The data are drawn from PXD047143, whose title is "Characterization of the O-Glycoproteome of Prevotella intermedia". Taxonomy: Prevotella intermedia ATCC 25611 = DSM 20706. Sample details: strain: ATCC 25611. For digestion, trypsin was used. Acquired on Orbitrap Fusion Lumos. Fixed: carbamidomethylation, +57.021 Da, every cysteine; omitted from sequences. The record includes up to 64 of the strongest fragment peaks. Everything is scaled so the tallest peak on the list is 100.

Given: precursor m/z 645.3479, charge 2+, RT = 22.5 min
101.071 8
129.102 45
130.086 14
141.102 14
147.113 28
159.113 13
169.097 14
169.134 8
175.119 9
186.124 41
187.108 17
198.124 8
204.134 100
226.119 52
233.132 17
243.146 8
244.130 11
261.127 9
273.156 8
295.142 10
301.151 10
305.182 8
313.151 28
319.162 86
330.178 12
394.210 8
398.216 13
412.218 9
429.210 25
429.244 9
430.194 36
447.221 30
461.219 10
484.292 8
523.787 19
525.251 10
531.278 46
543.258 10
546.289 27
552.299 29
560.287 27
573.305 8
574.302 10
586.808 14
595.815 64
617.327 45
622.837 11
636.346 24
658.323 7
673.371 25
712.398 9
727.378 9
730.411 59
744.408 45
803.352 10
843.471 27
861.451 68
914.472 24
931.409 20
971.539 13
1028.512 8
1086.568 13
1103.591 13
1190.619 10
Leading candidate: not identified
Neutral mass: 1288.681 Da